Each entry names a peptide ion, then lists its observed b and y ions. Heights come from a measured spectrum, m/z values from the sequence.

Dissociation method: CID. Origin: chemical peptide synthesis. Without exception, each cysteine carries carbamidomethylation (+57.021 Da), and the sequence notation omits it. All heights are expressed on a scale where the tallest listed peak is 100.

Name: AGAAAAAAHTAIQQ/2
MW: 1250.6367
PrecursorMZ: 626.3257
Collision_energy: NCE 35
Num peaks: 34
200.103 1 b(3)
271.140 1 b(4)
275.135 20 y(2)
342.177 4 b(5)
346.677 1 b(9) 2+
384.704 1 y(7) 2+
388.219 11 y(3)
397.201 1 b(10) 2+
413.214 5 b(6)
420.222 1 y(8) 2+
432.720 4 b(11) 2+
455.741 1 y(9) 2+
459.256 1 y(4)
484.251 5 b(7)
489.262 7 b(12) 2+
491.259 1 y(10) 2+
526.778 1 y(11) 2+
553.291 26 b(13) 2+
555.289 4 b(8)
560.304 3 y(5)
562.296 2 y(12) 2+
590.807 1 y(13) 2+
692.347 4 b(9)
697.363 4 y(6)
768.400 7 y(7)
793.395 3 b(10)
839.437 7 y(8)
864.432 34 b(11)
910.474 6 y(9)
977.516 100 b(12)
981.511 2 y(10)
1052.548 1 y(11)
1105.575 45 b(13)
1123.585 1 y(12)

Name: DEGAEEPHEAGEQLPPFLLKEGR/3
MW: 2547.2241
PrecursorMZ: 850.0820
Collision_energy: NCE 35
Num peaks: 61
245.077 1 b(2)
245.143 1 y(4) 2+
301.685 1 y(5) 2+
302.098 4 b(3)
358.227 1 y(6) 2+
361.183 1 y(3)
373.135 3 b(4)
431.761 1 y(7) 2+
433.170 1 b(8) 2+
480.287 7 y(8) 2+
489.278 4 y(4)
502.178 3 b(5)
528.814 49 y(9) 2+
533.210 1 b(10) 2+
561.720 1 b(11) 2+
585.356 3 y(10) 2+
602.362 7 y(5)
626.242 2 b(12) 2+
631.221 5 b(6)
649.385 2 y(11) 2+
690.271 11 b(13) 2+
713.906 1 y(12) 2+
715.446 6 y(6)
742.417 6 y(13) 2+
746.813 8 b(14) 2+
777.936 9 y(14) 2+
795.339 3 b(15) 2+
843.866 1 b(16) 2+
862.515 8 y(7)
865.332 2 b(8)
910.986 6 y(16) 2+
917.400 2 b(17) 2+
959.513 100 y(17) 2+
959.567 100 y(8)
973.942 3 b(18) 2+
994.375 4 b(9)
1024.034 22 y(18) 2+
1030.484 2 b(19) 2+
1056.620 62 y(9)
1065.412 4 b(10)
1088.555 25 y(19) 2+
1094.531 1 b(20) 2+
1122.433 2 b(11)
1124.074 3 y(20) 2+
1152.585 22 y(21) 2+
1159.053 8 b(21) 2+
1169.704 3 y(10)
1187.563 1 b(22) 2+
1251.476 3 b(12)
1297.763 1 y(11)
1379.535 5 b(13)
1426.805 1 y(12)
1483.827 1 y(13)
1492.619 20 b(14)
1554.864 1 y(14)
1589.671 1 b(15)
1683.906 1 y(15)
1686.724 1 b(16)
1833.793 1 b(17)
1918.018 1 y(17)
1946.877 1 b(18)

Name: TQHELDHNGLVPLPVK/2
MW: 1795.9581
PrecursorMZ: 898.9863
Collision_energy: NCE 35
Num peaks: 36
343.234 20 y(3)
367.172 3 b(3)
456.318 2 y(4)
488.218 1 b(8) 2+
496.215 10 b(4)
516.728 3 b(9) 2+
553.371 57 y(5)
573.270 1 b(10) 2+
609.299 8 b(5)
622.805 8 b(11) 2+
651.382 5 y(12) 2+
652.439 29 y(6)
671.331 3 b(12) 2+
715.904 5 y(13) 2+
724.326 24 b(6)
727.873 7 b(13) 2+
765.523 70 y(7)
776.399 6 b(14) 2+
784.433 67 y(14) 2+
822.545 10 y(8)
825.934 12 b(15) 2+
848.462 4 y(15) 2+
861.385 9 b(7)
936.588 9 y(9)
975.428 7 b(8)
1032.449 4 b(9)
1073.647 31 y(10)
1145.533 22 b(10)
1188.674 28 y(11)
1244.602 100 b(11)
1301.758 19 y(12)
1341.655 2 b(12)
1430.800 10 y(13)
1454.739 38 b(13)
1567.859 5 y(14)
1650.860 1 b(15)

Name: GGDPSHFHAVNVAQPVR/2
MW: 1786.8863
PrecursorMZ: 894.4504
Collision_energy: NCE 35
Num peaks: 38
274.187 1 y(2)
327.130 1 b(4)
371.240 31 y(3)
414.162 1 b(5)
418.178 1 b(8) 2+
477.280 1 y(9) 2+
499.299 13 y(4)
503.230 1 b(10) 2+
545.809 2 y(10) 2+
551.221 15 b(6)
560.252 1 b(11) 2+
570.336 25 y(5)
619.344 2 y(11) 2+
645.305 1 b(13) 2+
669.404 13 y(6)
698.289 39 b(7)
731.389 5 y(13) 2+
757.860 2 b(15) 2+
783.447 42 y(7)
807.395 100 b(16) 2+
835.348 21 b(8)
837.429 15 y(15) 2+
882.516 44 y(8)
906.385 11 b(9)
953.553 59 y(9)
1005.454 20 b(10)
1090.612 76 y(10)
1119.497 4 b(11)
1218.565 9 b(12)
1237.680 33 y(11)
1289.602 7 b(13)
1374.739 1 y(12)
1417.661 12 b(14)
1461.771 1 y(13)
1514.714 2 b(15)
1558.824 1 y(14)
1613.782 1 b(16)
1730.872 1 y(16)

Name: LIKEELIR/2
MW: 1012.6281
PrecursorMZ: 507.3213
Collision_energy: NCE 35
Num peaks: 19
175.119 3 y(1)
227.175 6 b(2)
265.668 1 y(4) 2+
288.203 3 y(2)
307.181 1 b(5) 2+
355.270 1 b(3)
363.723 1 b(6) 2+
394.237 100 y(6) 2+
401.287 6 y(3)
420.265 1 b(7) 2+
450.779 18 y(7) 2+
484.313 7 b(4)
530.330 16 y(4)
613.356 4 b(5)
659.372 53 y(5)
726.440 2 b(6)
787.467 57 y(6)
839.524 4 b(7)
900.551 2 y(7)

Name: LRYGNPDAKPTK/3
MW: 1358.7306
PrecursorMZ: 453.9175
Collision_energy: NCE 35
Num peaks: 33
135.600 1 b(2) 2+
147.113 5 y(1)
173.110 1 y(3) 2+
217.132 2 b(3) 2+
237.158 1 y(4) 2+
245.642 1 b(4) 2+
248.160 4 y(2)
270.192 6 b(2)
302.664 3 b(5) 2+
345.213 53 y(3)
408.704 10 b(7) 2+
433.256 7 b(3)
435.738 7 y(8) 2+
444.222 6 b(8) 2+
464.248 1 y(9) 2+
473.308 9 y(4)
490.277 8 b(4)
508.270 3 b(9) 2+
544.345 37 y(5)
545.780 14 y(10) 2+
556.796 2 b(10) 2+
604.320 100 b(5)
607.320 20 b(11) 2+
623.831 8 y(11) 2+
659.372 12 y(6)
701.373 1 b(6)
756.425 7 y(7)
816.400 36 b(7)
870.468 2 y(8)
887.437 8 b(8)
927.489 1 y(9)
1015.532 1 b(9)
1090.553 1 y(10)